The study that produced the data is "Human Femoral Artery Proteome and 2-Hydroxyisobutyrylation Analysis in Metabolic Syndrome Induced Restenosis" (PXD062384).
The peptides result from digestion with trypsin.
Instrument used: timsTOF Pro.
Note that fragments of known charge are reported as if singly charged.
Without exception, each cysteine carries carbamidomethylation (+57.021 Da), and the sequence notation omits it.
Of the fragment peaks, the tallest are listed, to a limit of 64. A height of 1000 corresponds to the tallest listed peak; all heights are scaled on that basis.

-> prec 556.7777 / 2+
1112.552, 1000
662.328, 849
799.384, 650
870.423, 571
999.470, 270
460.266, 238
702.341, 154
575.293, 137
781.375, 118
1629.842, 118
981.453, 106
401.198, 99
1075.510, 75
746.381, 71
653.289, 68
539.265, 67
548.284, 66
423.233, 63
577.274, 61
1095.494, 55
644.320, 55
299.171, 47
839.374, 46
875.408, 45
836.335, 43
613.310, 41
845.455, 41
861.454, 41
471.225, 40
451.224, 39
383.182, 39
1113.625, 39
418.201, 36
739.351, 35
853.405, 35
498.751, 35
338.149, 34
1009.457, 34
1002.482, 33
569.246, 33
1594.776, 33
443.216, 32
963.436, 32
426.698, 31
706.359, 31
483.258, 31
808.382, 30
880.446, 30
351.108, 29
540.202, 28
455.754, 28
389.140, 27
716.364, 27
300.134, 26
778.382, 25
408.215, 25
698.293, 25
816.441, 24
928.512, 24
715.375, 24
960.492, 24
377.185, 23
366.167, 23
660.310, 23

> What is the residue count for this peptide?
Residues: 9.

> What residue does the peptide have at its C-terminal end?
That is arginine (R).

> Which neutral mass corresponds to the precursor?
In daltons, 1111.541, from (m/z − 1.00728) × 2.

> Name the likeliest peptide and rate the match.
LEAHSDWVR - 0.99

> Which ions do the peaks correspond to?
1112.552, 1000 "p"
662.328, 849 "y5"
799.384, 650 "y6"
870.423, 571 "y7"
999.470, 270 "y8"
460.266, 238 "y3"
702.341, 154 "n/a"
575.293, 137 "y4"
781.375, 118 "y6-18"
1629.842, 118 "n/a"
981.453, 106 "y8-18"
401.198, 99 "n/a"
1075.510, 75 "n/a"
746.381, 71 "n/a"
653.289, 68 "b6"
539.265, 67 "n/a"
548.284, 66 "n/a"
423.233, 63 "a4"
577.274, 61 "n/a"
1095.494, 55 "n/a"
644.320, 55 "y5-18"
299.171, 47 "n/a"
839.374, 46 "b7"
875.408, 45 "n/a"
836.335, 43 "n/a"
613.310, 41 "n/a"
845.455, 41 "n/a"
861.454, 41 "n/a"
471.225, 40 "n/a"
451.224, 39 "b4"
383.182, 39 "n/a"
1113.625, 39 "n/a"
418.201, 36 "n/a"
739.351, 35 "n/a"
853.405, 35 "y7-17"
498.751, 35 "n/a"
338.149, 34 "n/a"
1009.457, 34 "n/a"
1002.482, 33 "n/a"
569.246, 33 "n/a"
1594.776, 33 "n/a"
443.216, 32 "n/a"
963.436, 32 "n/a"
426.698, 31 "n/a"
706.359, 31 "n/a"
483.258, 31 "n/a"
808.382, 30 "n/a"
880.446, 30 "n/a"
351.108, 29 "n/a"
540.202, 28 "n/a"
455.754, 28 "n/a"
389.140, 27 "n/a"
716.364, 27 "n/a"
300.134, 26 "n/a"
778.382, 25 "n/a"
408.215, 25 "n/a"
698.293, 25 "n/a"
816.441, 24 "n/a"
928.512, 24 "n/a"
715.375, 24 "n/a"
960.492, 24 "n/a"
377.185, 23 "n/a"
366.167, 23 "n/a"
660.310, 23 "n/a"